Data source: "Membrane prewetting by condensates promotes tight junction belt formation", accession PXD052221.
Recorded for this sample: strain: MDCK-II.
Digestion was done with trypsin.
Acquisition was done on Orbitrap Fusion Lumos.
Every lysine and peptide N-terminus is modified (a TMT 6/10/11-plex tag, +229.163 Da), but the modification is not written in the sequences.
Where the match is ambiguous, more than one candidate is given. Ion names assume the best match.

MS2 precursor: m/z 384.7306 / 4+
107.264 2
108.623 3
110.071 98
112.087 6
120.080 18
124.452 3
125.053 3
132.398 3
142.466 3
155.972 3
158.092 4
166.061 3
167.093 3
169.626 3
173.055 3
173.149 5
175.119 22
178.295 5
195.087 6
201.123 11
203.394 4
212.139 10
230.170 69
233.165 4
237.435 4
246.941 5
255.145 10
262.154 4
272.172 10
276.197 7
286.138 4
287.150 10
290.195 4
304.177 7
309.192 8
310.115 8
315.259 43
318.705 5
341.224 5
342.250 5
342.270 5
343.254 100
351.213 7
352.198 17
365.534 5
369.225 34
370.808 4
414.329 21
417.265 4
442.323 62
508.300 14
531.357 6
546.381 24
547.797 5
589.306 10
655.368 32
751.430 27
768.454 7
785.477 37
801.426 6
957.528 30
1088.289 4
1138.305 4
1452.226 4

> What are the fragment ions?
175.119  y1 +R
272.172  y2 +P
369.225  y3 +P
785.477  y6 +IFR
957.528  y8 +GD
547.797  y9++ +H
365.534  y9+++
343.254  b1 +L
442.323  b2 +V
290.195  b3++ +H
318.705  b4++ +G
751.430  b5 +D
158.092  y1-NH3
255.145  y2-NH3
351.213  y3-H2O
352.198  y3-NH3
508.300  y4-NH3
655.368  y5-NH3
768.454  y6-NH3
315.259  a1
414.329  a2
167.093  int HG-CO
173.055  int GD
195.087  int HG
286.138  int GDI
304.177  int FR
310.115  int HGD
110.071  imm. H
112.087  imm. R-NH3
120.080  imm. F
230.170  intact tag

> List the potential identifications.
{"LVHGDIFRPPR": "high, 99%"}

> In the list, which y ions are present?
y1, y2, y3, y6, y8 and y9.

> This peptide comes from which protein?
Transmembrane 9 superfamily member (TM9SF2, A0A8C0MI90), residues 349 to 359.